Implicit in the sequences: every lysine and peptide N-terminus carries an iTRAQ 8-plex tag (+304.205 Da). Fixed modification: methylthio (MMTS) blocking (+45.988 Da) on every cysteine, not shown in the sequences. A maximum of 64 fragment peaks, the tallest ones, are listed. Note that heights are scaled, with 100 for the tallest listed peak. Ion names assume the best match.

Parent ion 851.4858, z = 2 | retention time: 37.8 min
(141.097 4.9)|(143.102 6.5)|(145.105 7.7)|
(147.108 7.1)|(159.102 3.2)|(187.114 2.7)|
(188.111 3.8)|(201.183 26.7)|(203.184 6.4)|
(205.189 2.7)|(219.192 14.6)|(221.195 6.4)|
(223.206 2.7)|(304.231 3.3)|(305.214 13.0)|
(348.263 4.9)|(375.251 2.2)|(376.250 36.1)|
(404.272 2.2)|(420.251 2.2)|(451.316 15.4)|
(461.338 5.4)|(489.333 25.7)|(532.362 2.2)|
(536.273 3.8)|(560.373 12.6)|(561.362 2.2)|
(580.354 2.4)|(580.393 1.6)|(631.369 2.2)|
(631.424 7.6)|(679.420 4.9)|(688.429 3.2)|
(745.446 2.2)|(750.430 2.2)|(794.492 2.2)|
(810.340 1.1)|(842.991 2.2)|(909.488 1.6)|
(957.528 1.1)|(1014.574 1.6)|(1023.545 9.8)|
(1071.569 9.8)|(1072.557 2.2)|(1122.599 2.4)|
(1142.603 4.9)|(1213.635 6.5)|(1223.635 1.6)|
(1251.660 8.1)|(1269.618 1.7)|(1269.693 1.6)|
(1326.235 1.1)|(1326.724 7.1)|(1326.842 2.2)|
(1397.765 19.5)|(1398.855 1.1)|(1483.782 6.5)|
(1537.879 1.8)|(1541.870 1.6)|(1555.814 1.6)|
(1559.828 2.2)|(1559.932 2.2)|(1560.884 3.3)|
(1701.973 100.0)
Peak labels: y1 = 451.316 | y2 = 580.354 | y3 = 679.420 | y5 = 957.528 | y7 = 1071.569 | y8 = 1142.603 | y9 = 1213.635 | y10 = 1326.724 | b1 = 376.250 | b2 = 489.333 | b3 = 560.373 | b5 = 688.429 | b6 = 745.446 | b8 = 1023.545 | b9 = 1122.599 | b10 = 1251.660 | a2 = 461.338 | prec = 1701.973 | whole tag = 305.214
Rank 1: ALAAGGYDVEK
Estimated probability: 99%
Runners-up: none close
Share of listed intensity explained: 59%
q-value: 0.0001
Protein match: Histone H1.5 (H1-5, P16401)
Protein positions: 68-78
Neutral mass: 1700.957 Da

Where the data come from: The analysed material came from Homo sapiens. Enzyme: trypsin. Data acquired on TripleTOF 5600.